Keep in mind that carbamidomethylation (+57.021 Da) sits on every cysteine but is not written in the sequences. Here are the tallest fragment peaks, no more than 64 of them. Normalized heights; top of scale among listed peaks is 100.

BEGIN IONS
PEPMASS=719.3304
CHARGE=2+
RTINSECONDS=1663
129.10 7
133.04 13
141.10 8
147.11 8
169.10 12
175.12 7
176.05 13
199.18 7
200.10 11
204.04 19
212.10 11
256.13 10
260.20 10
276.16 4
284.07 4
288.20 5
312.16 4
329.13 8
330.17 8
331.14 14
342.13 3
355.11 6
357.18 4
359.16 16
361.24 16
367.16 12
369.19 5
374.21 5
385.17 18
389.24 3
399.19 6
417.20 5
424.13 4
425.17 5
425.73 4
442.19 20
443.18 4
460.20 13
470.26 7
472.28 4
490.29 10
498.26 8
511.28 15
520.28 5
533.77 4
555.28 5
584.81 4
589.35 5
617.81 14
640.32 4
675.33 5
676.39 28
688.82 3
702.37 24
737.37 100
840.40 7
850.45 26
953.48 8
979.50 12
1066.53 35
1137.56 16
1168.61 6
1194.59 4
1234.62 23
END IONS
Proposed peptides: {"[Carbamyl]-CPASELPEHQAR": "99%"}
Molecular formula: C58H92N20O21S | Calculated mass: 1436.6467 Da | Precursor error: -0.3 ppm | Bond coverage: 10 of 11
Assigned peaks: 133.04: imm. C(cam) | 141.10: internal PA-CO | 169.10: internal PA | 175.12: y1 | 176.05: a1 | 200.10: internal QA | 204.04: b1 | 256.13: internal PAS | 312.16: internal SEL-H2O | 330.17: internal SEL | 369.19: y6²⁺ | 374.21: y3 | 385.17: internal PASE | 425.73: y7²⁺ | 498.26: internal PASEL | 511.28: y4 | 533.77: y9²⁺ | 617.81: y11²⁺ | 640.32: y5 | 737.37: y6 | 850.45: y7 | 979.50: y8 | 1066.53: y9 | 1137.56: y10 | 1234.62: y11

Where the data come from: Sample source (organism): Homo sapiens. The peptides come from proteins digested with trypsin. MS/MS fragmentation: HCD.